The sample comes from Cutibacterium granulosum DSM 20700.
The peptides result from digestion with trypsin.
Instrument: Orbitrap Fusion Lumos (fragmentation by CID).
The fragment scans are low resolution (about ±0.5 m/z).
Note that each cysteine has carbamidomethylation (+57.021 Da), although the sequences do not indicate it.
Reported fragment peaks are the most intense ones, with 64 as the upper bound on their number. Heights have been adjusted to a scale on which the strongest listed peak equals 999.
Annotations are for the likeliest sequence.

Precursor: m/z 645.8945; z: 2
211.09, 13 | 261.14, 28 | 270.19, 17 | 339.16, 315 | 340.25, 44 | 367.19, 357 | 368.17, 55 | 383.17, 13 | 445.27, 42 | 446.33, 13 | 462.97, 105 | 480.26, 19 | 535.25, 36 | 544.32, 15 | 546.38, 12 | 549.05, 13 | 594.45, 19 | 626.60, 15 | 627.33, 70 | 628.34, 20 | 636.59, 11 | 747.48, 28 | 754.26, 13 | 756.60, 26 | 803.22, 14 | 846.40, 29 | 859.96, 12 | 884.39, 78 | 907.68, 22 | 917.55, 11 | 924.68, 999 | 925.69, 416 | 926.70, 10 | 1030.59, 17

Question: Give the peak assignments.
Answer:
y(2) 261.14
y(4) 445.27
y(5) 544.32
y(7) 756.60
y(9) 924.68
y(9)(2+) 462.97
b(4) 367.19
b(6) 535.25
b(8) 747.48
b(9) 846.40
b(10) 917.55
b(11) 1030.59
y(9)-NH3 907.68
a(4) 339.16
b(4) 13C 368.17
y(9) 13C 925.69

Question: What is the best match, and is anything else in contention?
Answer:
1) [Gln->pyro-Glu]-QVGVPAIVVALNK (near certain, 99%)